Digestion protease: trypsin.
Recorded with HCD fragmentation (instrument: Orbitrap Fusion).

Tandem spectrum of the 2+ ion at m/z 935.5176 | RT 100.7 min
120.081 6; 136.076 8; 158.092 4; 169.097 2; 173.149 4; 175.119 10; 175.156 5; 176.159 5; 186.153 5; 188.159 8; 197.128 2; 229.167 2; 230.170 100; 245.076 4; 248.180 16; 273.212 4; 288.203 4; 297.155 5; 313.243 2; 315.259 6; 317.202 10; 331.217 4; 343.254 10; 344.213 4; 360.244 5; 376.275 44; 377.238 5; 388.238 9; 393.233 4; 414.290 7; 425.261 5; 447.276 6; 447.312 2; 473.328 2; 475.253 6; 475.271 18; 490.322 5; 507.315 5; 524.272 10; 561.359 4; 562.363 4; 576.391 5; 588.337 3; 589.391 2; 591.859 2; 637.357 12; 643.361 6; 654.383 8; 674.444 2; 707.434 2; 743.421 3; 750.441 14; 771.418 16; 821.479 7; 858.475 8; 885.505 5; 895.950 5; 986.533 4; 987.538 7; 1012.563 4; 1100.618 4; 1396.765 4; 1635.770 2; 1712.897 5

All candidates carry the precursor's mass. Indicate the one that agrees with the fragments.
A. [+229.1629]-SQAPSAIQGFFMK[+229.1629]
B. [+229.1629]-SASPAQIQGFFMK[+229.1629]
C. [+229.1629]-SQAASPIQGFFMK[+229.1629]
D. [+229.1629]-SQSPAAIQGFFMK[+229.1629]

[+229.1629]-SASPAQIQGFFMK[+229.1629], labeled B.

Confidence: 0.99
Fragment assignments: 230.170: tag ion, 376.275: y1, 475.271: b3, 771.418: b6, 637.357: y3-NH3, 317.202: b1, 388.238: b2, 654.383: y3, 858.475: y5, 120.081: imm(F), 447.276: a3, 643.361: b5, 507.315: y2, 360.244: a2, 297.155: int. PAQ, 986.533: y6, 1012.563: b8, 743.421: a6